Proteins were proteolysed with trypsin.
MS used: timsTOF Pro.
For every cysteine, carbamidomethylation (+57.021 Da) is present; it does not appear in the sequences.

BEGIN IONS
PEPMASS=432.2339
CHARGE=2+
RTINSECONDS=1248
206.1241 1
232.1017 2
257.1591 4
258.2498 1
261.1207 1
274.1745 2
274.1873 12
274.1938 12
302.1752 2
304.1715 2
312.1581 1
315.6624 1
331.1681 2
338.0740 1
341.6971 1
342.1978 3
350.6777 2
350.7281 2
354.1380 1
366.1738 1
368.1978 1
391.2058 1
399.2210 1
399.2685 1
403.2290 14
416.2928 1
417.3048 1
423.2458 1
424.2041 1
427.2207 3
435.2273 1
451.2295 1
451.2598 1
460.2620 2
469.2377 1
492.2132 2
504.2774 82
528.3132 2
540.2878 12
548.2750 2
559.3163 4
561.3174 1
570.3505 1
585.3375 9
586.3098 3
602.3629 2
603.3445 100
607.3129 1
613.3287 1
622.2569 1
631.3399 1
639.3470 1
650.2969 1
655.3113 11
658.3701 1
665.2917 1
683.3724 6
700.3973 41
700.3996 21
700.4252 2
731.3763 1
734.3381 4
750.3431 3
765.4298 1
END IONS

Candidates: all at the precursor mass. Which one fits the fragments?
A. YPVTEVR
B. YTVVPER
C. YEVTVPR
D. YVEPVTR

A, namely YPVTEVR. Series b and y, matched ions: 7 for A, 1 for B, 1 for C and 1 for D.

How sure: firm
Fragment annotation:
mz,ion
603.3445,y5
504.2774,y4
700.3996,y6
403.2290,y3
274.1873,y2
585.3375,y5-H2O
683.3724,y6-NH3
257.1591,y2-NH3
427.2207,int. PVTE
586.3098,y5-NH3
302.1752,y5(2+)
341.6971,y6-H2O(2+)
261.1207,b2